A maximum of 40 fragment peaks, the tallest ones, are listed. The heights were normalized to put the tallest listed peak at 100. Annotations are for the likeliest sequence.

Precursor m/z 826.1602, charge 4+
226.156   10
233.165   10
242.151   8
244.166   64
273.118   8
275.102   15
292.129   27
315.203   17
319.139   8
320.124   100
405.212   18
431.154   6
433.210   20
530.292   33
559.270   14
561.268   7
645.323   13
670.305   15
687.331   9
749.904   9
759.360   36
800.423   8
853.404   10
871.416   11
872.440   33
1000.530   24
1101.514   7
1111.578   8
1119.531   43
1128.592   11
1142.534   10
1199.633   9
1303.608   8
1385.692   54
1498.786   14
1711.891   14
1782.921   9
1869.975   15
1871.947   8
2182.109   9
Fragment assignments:
* 244.166 = y2 +PK
* 315.203 = y3 +A
* 530.292 = y5 +SQ
* 645.323 = y6 +D
* 759.360 = y7 +N
* 872.440 = y8 +L
* 1000.530 = y9 +K
* 1128.592 = y10 +Q
* 1199.633 = y11 +A
* 1385.692 = y13 +GE
* 1498.786 = y14 +L
* 749.904 = y14²⁺
* 1711.891 = y16 +NV
* 1782.921 = y17 +A
* 1869.975 = y18 +S
* 2182.109 = y21 +PSQ
* 320.124 = b3 +N[Deamidated]GF
* 433.210 = b4 +I
* 561.268 = b5 +Q
* 1119.531 = b10
* 1303.608 = b12 +PS
* 226.156 = y2-H2O
* 1111.578 = y10-NH3
* 1101.514 = b10-H2O
* 1142.534 = b22-NH3²⁺
* 292.129 = a3
* 405.212 = a4
* 242.151 = internal IQ
* 273.118 = internal SAN
Best candidate: N[Deamidated]GFIQSLKDDPSQSANVLGEAQKLNDSQAPK as its M+1 isotope
How sure: tentative
Alternative assignments: N[Deamidated]GFIQSLKDDPSQ[Deamidated]SANVLGEAQKLNDSQAPK [speculative]; N[Deamidated]GFIQSLKDDPSQSAN[Deamidated]VLGEAQKLNDSQAPK [speculative]
Protein: Immunoglobulin G-binding protein A (spa, P38507)
Taxon: Staphylococcus aureus

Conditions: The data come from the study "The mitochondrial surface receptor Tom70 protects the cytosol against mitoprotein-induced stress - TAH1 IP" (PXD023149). Organism: Saccharomyces cerevisiae. Conditions of this sample: material: cell lysate; extract: GFP-Trap immunoprecipitate. Digestion of the proteins employed trypsin. The peptides were measured on Q Exactive HF. These are deconvoluted peaks, so an ion of higher charge, the precursor included, can appear at its 1+ m/z.